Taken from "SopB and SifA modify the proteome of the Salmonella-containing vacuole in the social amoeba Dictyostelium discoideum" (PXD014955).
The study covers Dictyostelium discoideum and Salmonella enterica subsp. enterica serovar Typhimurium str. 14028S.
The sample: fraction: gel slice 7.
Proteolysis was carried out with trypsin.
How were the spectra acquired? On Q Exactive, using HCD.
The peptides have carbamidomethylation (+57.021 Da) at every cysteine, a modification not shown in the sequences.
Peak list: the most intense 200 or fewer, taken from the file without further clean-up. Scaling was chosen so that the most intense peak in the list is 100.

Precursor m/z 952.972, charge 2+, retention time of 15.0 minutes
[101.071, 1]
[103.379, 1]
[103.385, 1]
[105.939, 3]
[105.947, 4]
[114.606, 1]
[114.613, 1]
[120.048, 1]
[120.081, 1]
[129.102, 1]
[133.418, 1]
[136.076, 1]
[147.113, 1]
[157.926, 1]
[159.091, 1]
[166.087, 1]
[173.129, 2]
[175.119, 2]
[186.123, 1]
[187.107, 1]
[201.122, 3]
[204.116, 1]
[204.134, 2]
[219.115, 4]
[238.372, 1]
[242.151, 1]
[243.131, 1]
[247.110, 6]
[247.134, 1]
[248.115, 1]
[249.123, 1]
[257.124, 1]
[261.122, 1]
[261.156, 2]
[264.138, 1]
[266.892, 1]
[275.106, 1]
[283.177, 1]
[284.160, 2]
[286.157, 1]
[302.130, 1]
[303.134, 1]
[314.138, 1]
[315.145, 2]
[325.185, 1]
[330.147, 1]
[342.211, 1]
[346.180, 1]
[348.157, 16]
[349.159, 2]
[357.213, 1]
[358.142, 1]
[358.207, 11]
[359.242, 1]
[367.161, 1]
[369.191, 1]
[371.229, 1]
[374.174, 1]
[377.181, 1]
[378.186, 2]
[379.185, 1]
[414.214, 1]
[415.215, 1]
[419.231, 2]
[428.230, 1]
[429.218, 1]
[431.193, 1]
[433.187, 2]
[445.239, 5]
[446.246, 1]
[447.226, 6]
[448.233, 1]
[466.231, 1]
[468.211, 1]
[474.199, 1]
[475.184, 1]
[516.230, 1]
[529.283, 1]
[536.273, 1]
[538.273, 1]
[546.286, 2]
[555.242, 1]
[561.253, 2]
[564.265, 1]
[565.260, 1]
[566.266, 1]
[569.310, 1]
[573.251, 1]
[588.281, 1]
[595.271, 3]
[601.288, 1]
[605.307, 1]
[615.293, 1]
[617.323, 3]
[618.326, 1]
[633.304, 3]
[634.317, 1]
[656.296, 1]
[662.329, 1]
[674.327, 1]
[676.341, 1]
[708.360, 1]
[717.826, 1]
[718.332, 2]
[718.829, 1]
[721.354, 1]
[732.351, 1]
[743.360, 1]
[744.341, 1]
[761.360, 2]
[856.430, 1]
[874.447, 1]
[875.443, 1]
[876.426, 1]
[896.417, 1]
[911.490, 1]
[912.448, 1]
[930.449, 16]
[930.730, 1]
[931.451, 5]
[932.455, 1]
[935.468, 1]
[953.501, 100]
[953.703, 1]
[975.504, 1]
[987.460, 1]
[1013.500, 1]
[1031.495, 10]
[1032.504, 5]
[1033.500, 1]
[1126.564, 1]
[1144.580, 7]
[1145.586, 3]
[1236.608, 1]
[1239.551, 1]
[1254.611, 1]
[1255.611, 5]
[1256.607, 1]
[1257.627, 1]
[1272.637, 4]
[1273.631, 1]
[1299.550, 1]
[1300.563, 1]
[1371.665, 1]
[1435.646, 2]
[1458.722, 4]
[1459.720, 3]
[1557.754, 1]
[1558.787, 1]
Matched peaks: no ion series assigned
Proposed sequence: not identified
Neutral mass: 1903.929 Da